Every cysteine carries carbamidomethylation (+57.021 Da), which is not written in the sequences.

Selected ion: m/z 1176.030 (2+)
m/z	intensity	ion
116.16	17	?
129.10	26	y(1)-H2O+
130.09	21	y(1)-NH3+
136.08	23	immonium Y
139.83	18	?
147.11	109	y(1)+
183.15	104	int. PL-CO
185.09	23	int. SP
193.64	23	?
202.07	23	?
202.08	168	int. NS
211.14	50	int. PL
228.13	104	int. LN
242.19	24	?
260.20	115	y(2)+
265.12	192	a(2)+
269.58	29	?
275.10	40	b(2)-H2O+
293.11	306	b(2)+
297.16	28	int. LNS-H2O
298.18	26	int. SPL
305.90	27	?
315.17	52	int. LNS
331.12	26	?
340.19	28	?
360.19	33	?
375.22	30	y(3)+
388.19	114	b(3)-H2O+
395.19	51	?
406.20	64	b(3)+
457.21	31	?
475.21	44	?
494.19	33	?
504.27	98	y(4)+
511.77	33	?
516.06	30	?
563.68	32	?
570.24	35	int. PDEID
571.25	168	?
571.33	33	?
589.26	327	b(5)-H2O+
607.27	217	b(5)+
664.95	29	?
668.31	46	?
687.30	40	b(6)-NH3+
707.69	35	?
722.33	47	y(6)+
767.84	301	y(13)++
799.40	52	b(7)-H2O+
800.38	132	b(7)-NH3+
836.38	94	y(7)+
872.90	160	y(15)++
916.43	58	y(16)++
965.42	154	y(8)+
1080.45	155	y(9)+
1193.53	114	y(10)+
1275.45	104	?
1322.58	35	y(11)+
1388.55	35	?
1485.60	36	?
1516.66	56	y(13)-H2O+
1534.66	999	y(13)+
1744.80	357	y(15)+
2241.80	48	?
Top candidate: EYLNSPLPDEIDENSMEDIK
Assignment confidence: confident, 99%
Alternative assignments: none
Mods: none
Elemental formula: C100H155N23O40S
Monoisotopic mass: 2350.0522 Da
Intensity explained: 83%
Source protein: Chloride intracellular channel protein 4 (CLIC4, Q9Y696)
Position in protein: 153-172
Neutral mass: 2350.045 Da

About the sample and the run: The sample originates from Homo sapiens. Fragmentation: HCD.